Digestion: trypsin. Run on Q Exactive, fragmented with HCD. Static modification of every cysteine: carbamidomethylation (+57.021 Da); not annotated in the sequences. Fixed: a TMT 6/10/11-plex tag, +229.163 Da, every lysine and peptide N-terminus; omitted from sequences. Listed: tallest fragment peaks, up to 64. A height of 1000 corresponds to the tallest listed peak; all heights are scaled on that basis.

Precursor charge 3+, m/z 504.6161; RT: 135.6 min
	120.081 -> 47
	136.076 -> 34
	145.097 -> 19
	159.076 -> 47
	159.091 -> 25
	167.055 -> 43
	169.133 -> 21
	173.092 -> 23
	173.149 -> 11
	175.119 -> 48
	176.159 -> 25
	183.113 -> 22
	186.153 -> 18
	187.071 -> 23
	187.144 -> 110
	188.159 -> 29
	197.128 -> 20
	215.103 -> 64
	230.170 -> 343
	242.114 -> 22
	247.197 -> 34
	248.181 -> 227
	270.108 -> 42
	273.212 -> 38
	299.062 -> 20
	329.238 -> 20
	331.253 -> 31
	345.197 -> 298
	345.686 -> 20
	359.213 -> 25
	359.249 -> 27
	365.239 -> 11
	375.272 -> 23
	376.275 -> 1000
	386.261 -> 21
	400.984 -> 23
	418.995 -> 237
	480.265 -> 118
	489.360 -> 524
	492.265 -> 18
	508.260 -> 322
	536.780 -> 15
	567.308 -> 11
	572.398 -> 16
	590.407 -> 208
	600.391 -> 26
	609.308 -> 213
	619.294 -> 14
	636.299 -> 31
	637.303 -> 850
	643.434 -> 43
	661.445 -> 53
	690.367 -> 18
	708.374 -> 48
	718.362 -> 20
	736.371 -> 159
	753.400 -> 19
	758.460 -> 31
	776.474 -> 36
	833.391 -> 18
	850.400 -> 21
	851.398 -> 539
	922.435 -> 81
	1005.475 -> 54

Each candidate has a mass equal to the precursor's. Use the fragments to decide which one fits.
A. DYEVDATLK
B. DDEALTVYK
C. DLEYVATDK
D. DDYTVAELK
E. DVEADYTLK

A; DYEVDATLK. The counts of b and y ions that match are 11 for A, 2 for B, 2 for C, 3 for D and 5 for E.

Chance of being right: 99%
Explained peaks:
y1 376.275
y2 489.360
y3 590.407
y4 661.445
y5 776.474
b1 345.197
b2 508.260
b3 637.303
b4 736.371
b5 851.398
b6 922.435
y1-NH3 359.249
y3-H2O 572.398
y4-H2O 643.434
y5-H2O 758.460
b3-H2O 619.294
b4-H2O 718.362
b5-H2O 833.391
b7-H2O 1005.475
a2 480.265
a3 609.308
a4 708.374
internal AT-CO 145.097
internal DA-CO 159.076
internal AT 173.092
internal DA 187.071
internal VD 215.103
imm(Y) 136.076
cleaved tag 230.170